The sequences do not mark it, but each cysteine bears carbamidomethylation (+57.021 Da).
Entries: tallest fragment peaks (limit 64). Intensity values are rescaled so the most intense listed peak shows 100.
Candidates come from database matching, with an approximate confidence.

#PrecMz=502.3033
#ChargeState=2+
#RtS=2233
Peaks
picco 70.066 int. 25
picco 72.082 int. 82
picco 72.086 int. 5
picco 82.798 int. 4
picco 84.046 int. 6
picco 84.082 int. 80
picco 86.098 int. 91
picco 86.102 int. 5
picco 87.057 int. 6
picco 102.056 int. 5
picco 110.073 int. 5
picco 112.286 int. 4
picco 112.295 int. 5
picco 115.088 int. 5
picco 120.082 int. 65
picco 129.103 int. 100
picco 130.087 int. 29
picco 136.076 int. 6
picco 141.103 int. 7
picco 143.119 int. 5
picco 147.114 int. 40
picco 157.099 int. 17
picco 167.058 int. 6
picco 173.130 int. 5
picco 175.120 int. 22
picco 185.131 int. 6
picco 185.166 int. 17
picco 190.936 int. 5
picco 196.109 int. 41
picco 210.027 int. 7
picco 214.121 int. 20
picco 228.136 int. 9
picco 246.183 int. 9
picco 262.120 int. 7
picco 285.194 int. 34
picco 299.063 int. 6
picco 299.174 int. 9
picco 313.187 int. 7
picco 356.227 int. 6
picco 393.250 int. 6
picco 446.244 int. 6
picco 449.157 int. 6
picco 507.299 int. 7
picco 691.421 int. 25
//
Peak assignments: 147.114 (y1 +K) | 246.183 (y2 +V) | 393.250 (y3 +F) | 507.299 (y4 +N) | 691.421 (y6 +AI) | 157.099 (b1 +[Formyl]-K) | 214.121 (b2 +G) | 313.187 (b3 +V) | 130.087 (y1-NH3) | 196.109 (b2-H2O) | 129.103 (a1) | 285.194 (a3) | 185.131 (internal AI) | 228.136 (internal IN) | 262.120 (internal NF) | 299.174 (internal AIN) | 446.244 (internal AINF) | 72.082 (V immonium) | 84.082 (K-NH3 immonium) | 86.098 (L/I immonium) | 87.057 (N immonium) | 120.082 (F immonium)
Candidate sequences:
- [Formyl]-KGVAINFVK (prob. 75%)
- K[Formyl]GVAINFVK (prob. 15%)
The peaks do not settle the modification site.
Neutral mass: 1002.592 Da

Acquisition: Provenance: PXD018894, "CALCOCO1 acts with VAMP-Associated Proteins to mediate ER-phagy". Organism(s): Homo sapiens. Experimental condition: strain: Flp-In T-REx HEK293; material: cell lysate; genotype: stable expression of EGFP-CALCOCO1; treatment: bait: EGFP-CALCOCO1; extract: GFP immunoprecipitate. Proteins were proteolysed with trypsin. Recorded with HCD fragmentation (instrument: Q Exactive).